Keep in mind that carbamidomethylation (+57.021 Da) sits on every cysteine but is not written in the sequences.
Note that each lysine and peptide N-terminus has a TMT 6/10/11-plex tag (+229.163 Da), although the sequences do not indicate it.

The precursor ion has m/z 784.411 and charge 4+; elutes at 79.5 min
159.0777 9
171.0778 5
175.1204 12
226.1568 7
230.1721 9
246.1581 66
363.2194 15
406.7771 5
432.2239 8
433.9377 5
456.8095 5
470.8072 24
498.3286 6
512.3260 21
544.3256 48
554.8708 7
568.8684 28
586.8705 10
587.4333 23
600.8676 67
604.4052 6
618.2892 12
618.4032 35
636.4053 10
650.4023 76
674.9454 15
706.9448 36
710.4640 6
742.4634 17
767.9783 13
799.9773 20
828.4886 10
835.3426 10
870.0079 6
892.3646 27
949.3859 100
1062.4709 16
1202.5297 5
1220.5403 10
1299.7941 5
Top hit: KPGAQM[Oxidation]LVLADGTSAGTIGGGCGEADAR
Confidence in the match: 0.99
Molecular formula: C124[13C]8H222N36[15N]2O45S2
Explained intensity: 76%
Bond coverage: 19 of 27
Species: Desulfitobacterium hafniense
Residues whose order the peaks leave open: P2-A4, T13-A15, G16-T17, G21-C22, G23-E24, A25-D26
Identified fragments: 949.3859 y10; 650.4023 b8++; 600.8676 b7++; 246.1581 y2; 544.3256 b6++; 706.9448 b9++; 892.3646 y9; 470.8072 b5++; 587.4333 b1; 799.9773 b11++; 742.4634 b10++; 1062.4709 y11; 175.1204 y1; 618.2892 y6; 828.4886 b12++; 1220.5403 y13; 835.3426 y8; 159.0777 int(GT); 230.1721 cleaved tag; 432.2239 y4; 870.0079 b13-H2O++; 1299.7941 b8; 1202.5297 y13-H2O; 406.7771 b4++

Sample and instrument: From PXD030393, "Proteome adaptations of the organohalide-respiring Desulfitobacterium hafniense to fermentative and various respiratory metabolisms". Source organism: Desulfitobacterium hafniense DCB-2. Sample conditions: strain: DCB-2; material: cells; extract: OFF-Gel peptide fraction; fraction: 02. Enzyme used for proteolysis: trypsin. Spectra were recorded on Orbitrap Fusion Lumos using HCD fragmentation.